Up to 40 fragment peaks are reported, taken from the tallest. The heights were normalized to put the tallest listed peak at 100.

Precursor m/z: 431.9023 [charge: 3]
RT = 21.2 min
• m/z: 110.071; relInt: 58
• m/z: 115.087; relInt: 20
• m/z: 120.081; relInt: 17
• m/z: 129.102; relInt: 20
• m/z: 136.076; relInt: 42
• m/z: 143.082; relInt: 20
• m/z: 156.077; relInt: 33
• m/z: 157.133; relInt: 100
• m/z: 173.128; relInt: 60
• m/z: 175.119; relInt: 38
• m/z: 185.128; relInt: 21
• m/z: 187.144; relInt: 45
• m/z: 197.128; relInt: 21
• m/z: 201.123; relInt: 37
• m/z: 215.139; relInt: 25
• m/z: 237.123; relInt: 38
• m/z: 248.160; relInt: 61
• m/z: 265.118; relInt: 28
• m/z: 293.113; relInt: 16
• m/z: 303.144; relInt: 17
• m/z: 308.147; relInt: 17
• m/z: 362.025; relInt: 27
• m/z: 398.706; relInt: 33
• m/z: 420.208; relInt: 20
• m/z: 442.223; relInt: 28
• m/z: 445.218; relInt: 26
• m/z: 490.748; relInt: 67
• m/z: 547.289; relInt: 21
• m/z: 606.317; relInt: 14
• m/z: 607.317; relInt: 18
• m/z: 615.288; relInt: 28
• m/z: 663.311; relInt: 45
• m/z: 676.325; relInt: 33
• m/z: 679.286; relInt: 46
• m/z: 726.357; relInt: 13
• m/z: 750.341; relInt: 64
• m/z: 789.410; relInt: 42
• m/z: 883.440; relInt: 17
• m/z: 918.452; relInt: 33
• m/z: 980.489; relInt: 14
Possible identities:
1. VTLPSHDQLQR: confident, 99%
Mods: none
Molecular formula: C55H92N18O18
Monoisotopic mass: 1292.6837 Da
Bond coverage: 5 of 10
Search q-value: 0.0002
From protein: Bifunctional glutamine synthetase adenylyltransferase/adenylyl-removing enzyme (glnE, P9WN27)
Location: 119-129
Taxon: Mycobacterium tuberculosis
Residues whose order the peaks leave open: V1-T2, H6-Q10
Ion assignments:
• m/z: 110.071; relInt: 58; assignment: imm H
• m/z: 115.087; relInt: 20; assignment: unassigned
• m/z: 120.081; relInt: 17; assignment: unassigned
• m/z: 129.102; relInt: 20; assignment: unassigned
• m/z: 136.076; relInt: 42; assignment: unassigned
• m/z: 143.082; relInt: 20; assignment: unassigned
• m/z: 156.077; relInt: 33; assignment: unassigned
• m/z: 157.133; relInt: 100; assignment: unassigned
• m/z: 173.128; relInt: 60; assignment: a2
• m/z: 175.119; relInt: 38; assignment: y1
• m/z: 185.128; relInt: 21; assignment: unassigned
• m/z: 187.144; relInt: 45; assignment: unassigned
• m/z: 197.128; relInt: 21; assignment: unassigned
• m/z: 201.123; relInt: 37; assignment: b2
• m/z: 215.139; relInt: 25; assignment: unassigned
• m/z: 237.123; relInt: 38; assignment: unassigned
• m/z: 248.160; relInt: 61; assignment: unassigned
• m/z: 265.118; relInt: 28; assignment: unassigned
• m/z: 293.113; relInt: 16; assignment: unassigned
• m/z: 303.144; relInt: 17; assignment: unassigned
• m/z: 308.147; relInt: 17; assignment: unassigned
• m/z: 362.025; relInt: 27; assignment: unassigned
• m/z: 398.706; relInt: 33; assignment: y6++
• m/z: 420.208; relInt: 20; assignment: unassigned
• m/z: 442.223; relInt: 28; assignment: y7++
• m/z: 445.218; relInt: 26; assignment: unassigned
• m/z: 490.748; relInt: 67; assignment: y8++
• m/z: 547.289; relInt: 21; assignment: y9++
• m/z: 606.317; relInt: 14; assignment: unassigned
• m/z: 607.317; relInt: 18; assignment: unassigned
• m/z: 615.288; relInt: 28; assignment: unassigned
• m/z: 663.311; relInt: 45; assignment: unassigned
• m/z: 676.325; relInt: 33; assignment: unassigned
• m/z: 679.286; relInt: 46; assignment: unassigned
• m/z: 726.357; relInt: 13; assignment: unassigned
• m/z: 750.341; relInt: 64; assignment: unassigned
• m/z: 789.410; relInt: 42; assignment: unassigned
• m/z: 883.440; relInt: 17; assignment: y7
• m/z: 918.452; relInt: 33; assignment: unassigned
• m/z: 980.489; relInt: 14; assignment: y8

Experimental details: Species in the dataset: Homo sapiens and Mycobacterium tuberculosis H37Rv. Conditions of this sample: material: exhaled breath condensate; extract: total protein, trypsin digest. The digestion used trypsin. Instrument used: Q Exactive HF-X.